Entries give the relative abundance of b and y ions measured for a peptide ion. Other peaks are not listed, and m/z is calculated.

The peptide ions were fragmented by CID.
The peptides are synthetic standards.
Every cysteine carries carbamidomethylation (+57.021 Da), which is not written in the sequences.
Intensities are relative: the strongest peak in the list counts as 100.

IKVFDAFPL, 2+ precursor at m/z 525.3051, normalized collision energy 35
(229.155 59) "y2"
(242.186 6) "b2"
(341.255 2) "b3"
(376.223 20) "y3"
(411.231 2) "b7²⁺"
(447.260 5) "y4"
(459.758 14) "b8²⁺"
(468.763 3) "y8²⁺"
(488.323 18) "b4"
(562.287 5) "y5"
(603.350 5) "b5"
(674.387 19) "b6"
(709.356 4) "y6"
(808.424 14) "y7"
(821.456 100) "b7"
(936.519 2) "y8"

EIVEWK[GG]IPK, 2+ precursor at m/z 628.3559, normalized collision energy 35
(243.134 14) "b2"
(244.166 49) "y2"
(300.197 2) "y4²⁺"
(342.202 10) "b3"
(357.250 34) "y3"
(393.237 5) "y5²⁺"
(450.235 4) "b6²⁺"
(457.758 15) "y6²⁺"
(471.245 15) "b4"
(507.293 56) "y7²⁺"
(555.303 9) "b8²⁺"
(563.835 15) "y8²⁺"
(599.388 100) "y4"
(657.324 11) "b5"
(785.467 89) "y5"
(899.462 21) "b6"
(914.509 58) "y6"
(1012.546 51) "b7"
(1013.578 57) "y7"
(1109.599 13) "b8"
(1126.662 6) "y8"

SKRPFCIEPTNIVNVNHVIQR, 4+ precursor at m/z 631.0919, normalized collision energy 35
(303.178 2) "y2"
(326.698 2) "y5²⁺"
(327.186 1) "y8³⁺"
(372.235 6) "b3"
(383.720 2) "y6²⁺"
(388.697 4) "b6²⁺"
(416.262 6) "y3"
(433.254 1) "y7²⁺"
(444.224 7) "b11³⁺"
(445.239 8) "b7²⁺"
(469.288 2) "b4"
(481.919 2) "b12³⁺"
(490.275 5) "y8²⁺"
(501.951 28) "y13³⁺"
(509.761 28) "b8²⁺"
(515.330 7) "y4"
(539.809 7) "y9²⁺"
(544.965 2) "y14³⁺"
(552.956 3) "b14³⁺"
(558.287 6) "b9²⁺"
(582.660 4) "y15³⁺"
(596.352 9) "y10²⁺"
(608.811 7) "b10²⁺"
(616.357 12) "b5"
(623.993 1) "b16³⁺"
(652.389 5) "y5"
(653.373 13) "y11²⁺"
(665.832 8) "b11²⁺"
(669.679 3) "b17³⁺"
(685.026 3) "y17³⁺"
(702.702 4) "b18³⁺"
(703.897 9) "y12²⁺"
(717.377 4) "y18³⁺"
(722.374 8) "b12²⁺"
(740.397 2) "b19³⁺"
(752.423 100) "y13²⁺"
(766.432 7) "y6"
(769.411 10) "y19³⁺"
(771.909 3) "b13²⁺"
(776.387 2) "b6"
(783.083 3) "b20³⁺"
(812.109 3) "y20³⁺"
(816.944 14) "y14²⁺"
(828.930 5) "b14²⁺"
(865.500 3) "y7"
(873.487 6) "y15²⁺"
(878.464 2) "b15²⁺"
(889.471 6) "b7"
(935.486 2) "b16²⁺"
(979.543 5) "y8"
(1018.514 14) "b8"
(1078.612 4) "y9"
(1115.567 2) "b9"

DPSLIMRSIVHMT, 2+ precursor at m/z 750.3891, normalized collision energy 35
(300.119 1) "b3"
(388.165 8) "y3"
(487.233 3) "y4"
(526.287 2) "b5"
(600.317 2) "y5"
(625.340 47) "b11²⁺"
(644.349 2) "y11²⁺"
(657.328 1) "b6"
(687.349 2) "y6"
(690.860 25) "b12²⁺"
(692.876 100) "y12²⁺"
(813.429 2) "b7"
(843.451 2) "y7"
(900.461 2) "b8"
(974.491 5) "y8"
(1013.545 7) "b9"
(1087.575 4) "y9"
(1112.613 27) "b10"
(1249.672 2) "b11"

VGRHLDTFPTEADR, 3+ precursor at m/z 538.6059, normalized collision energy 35
(175.119 3) "y1"
(282.174 3) "b5²⁺"
(339.688 14) "b6²⁺"
(344.667 65) "y6²⁺"
(361.183 4) "y3"
(390.212 15) "b7²⁺"
(418.201 8) "y7²⁺"
(450.257 20) "b4"
(463.746 78) "b8²⁺"
(490.226 10) "y4"
(512.272 7) "b9²⁺"
(526.238 8) "y9²⁺"
(562.796 1) "b10²⁺"
(563.341 3) "b5"
(591.273 16) "y5"
(627.317 5) "b11²⁺"
(662.836 1) "b12²⁺"
(678.368 5) "b6"
(688.326 100) "y6"
(720.349 6) "b13²⁺"
(779.416 5) "b7"
(835.394 4) "y7"
(926.484 32) "b8"
(936.442 4) "y8"

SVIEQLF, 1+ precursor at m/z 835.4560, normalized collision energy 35
(300.192 2) "b3"
(407.229 3) "y3"
(429.234 4) "b4"
(536.271 4) "y4"
(557.293 15) "b5"
(649.356 7) "y5"
(670.377 100) "b6"

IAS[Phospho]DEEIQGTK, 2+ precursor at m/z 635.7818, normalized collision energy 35
(185.128 22) "b2"
(248.160 5) "y2"
(305.182 68) "y3"
(338.187 4) "y6²⁺"
(352.127 23) "b3"
(402.709 7) "y7²⁺"
(433.241 97) "y4"
(460.222 6) "y8²⁺"
(467.154 34) "b4"
(543.721 30) "y9²⁺"
(546.325 91) "y5"
(579.240 57) "y10²⁺"
(596.196 23) "b5"
(675.367 63) "y6"
(725.239 27) "b6"
(804.410 46) "y7"
(838.323 21) "b7"
(919.437 29) "y8"
(966.382 29) "b8"
(1023.403 3) "b9"
(1086.435 100) "y9"
(1124.451 31) "b10"
(1157.472 22) "y10"

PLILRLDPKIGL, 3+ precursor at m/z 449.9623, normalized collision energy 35
(189.123 2) "y2"
(211.144 21) "b2"
(297.210 3) "b5²⁺"
(302.207 5) "y3"
(321.695 1) "y6²⁺"
(324.228 4) "b3"
(353.752 2) "b6²⁺"
(378.237 2) "y7²⁺"
(411.266 61) "b7²⁺"
(430.302 4) "y4"
(437.312 1) "b4"
(512.829 17) "y9²⁺"
(523.840 4) "b9²⁺"
(527.355 70) "y5"
(569.371 100) "y10²⁺"
(580.382 3) "b10²⁺"
(608.892 1) "b11²⁺"
(625.913 66) "y11²⁺"
(821.524 5) "b7"

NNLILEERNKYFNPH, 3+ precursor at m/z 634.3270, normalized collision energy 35
(229.093 9) "b2"
(253.130 6) "y2"
(339.156 1) "y5²⁺"
(342.177 21) "b3"
(367.172 1) "y3"
(455.261 6) "b4"
(460.225 1) "y7²⁺"
(514.241 5) "y4"
(538.275 10) "y8²⁺"
(548.791 3) "b9²⁺"
(568.345 2) "b5"
(602.797 12) "y9²⁺"
(612.838 7) "b10²⁺"
(667.318 15) "y10²⁺"
(677.304 10) "y5"
(694.370 4) "b11²⁺"
(697.388 2) "b6"
(723.860 75) "y11²⁺"
(767.904 1) "b12²⁺"
(780.402 100) "y12²⁺"
(805.399 2) "y6"
(824.926 11) "b13²⁺"
(826.430 6) "b7"
(836.944 56) "y13²⁺"
(873.452 16) "b14²⁺"
(893.965 6) "y14²⁺"

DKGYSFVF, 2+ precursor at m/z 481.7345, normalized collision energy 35
(166.086 40) "y1"
(244.129 2) "b2"
(265.155 8) "y2"
(349.661 1) "b6²⁺"
(399.195 22) "b7²⁺"
(412.223 3) "y3"
(424.221 1) "y7²⁺"
(464.214 45) "b4"
(499.255 18) "y4"
(551.246 4) "b5"
(698.314 14) "b6"
(719.340 4) "y6"
(797.383 100) "b7"

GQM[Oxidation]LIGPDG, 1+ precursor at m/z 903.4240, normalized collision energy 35
(288.119 2) "y3"
(333.123 4) "b3"
(345.140 3) "y4"
(446.207 17) "b4"
(458.225 17) "y5"
(559.291 100) "b5"
(571.309 16) "y6"
(616.312 49) "b6"
(713.365 1) "b7"
(718.344 10) "y7"
(828.392 11) "b8"

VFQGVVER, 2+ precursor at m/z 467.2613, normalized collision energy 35
(175.119 6) "y1"
(247.144 44) "b2"
(304.162 14) "y2"
(344.193 40) "y6²⁺"
(375.203 33) "b3"
(403.230 37) "y3"
(417.727 23) "y7²⁺"
(432.224 8) "b4"
(502.298 9) "y4"
(531.293 16) "b5"
(559.320 88) "y5"
(630.361 4) "b6"
(687.378 100) "y6"
(759.404 4) "b7"
(834.447 5) "y7"

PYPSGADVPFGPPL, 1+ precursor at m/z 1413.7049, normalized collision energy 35
(573.267 10) "b6"
(627.350 100) "y6"
(688.294 7) "b7"
(726.419 32) "y7"
(787.362 26) "b8"
(884.415 2) "b9"
(969.504 4) "y10"
(1031.483 15) "b10"
(1088.505 48) "b11"
(1153.589 65) "y12"
(1185.557 8) "b12"
(1282.610 4) "b13"
(1316.652 3) "y13"